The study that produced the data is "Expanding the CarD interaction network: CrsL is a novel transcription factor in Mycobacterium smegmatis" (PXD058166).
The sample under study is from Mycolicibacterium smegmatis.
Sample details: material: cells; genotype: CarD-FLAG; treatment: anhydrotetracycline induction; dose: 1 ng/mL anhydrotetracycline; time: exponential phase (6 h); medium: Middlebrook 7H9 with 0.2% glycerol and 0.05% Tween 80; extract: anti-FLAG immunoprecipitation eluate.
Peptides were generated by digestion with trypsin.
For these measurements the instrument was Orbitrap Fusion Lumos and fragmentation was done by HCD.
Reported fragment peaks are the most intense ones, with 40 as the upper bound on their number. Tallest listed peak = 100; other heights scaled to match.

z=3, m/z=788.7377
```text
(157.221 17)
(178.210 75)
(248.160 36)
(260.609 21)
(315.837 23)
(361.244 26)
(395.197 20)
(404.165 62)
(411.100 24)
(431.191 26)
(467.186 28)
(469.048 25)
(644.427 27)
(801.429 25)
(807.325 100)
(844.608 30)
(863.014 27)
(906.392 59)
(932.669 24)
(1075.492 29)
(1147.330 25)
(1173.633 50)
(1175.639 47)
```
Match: HDVDPNEVVSVGDEVEALVLTK (high, 90%)
Modified residues: none; Formula: C102H166N26O38; Calculated monoisotopic mass: 2363.1856 Da; Precursor mass error: +2.4 ppm; Share of listed intensity explained: 47%; Species: Mycolicibacterium smegmatis; Order not fixed by the main ion series: H1-D4, P5-E7, V9-V11, G12-E16, A17-V19, T21-K22
Peak labels: 248.160 [y2], 361.244 [y3], 404.165 [b7 2+], 467.186 [b4], 644.427 [y6], 807.325 [b7], 906.392 [b8], 1173.633 [y11]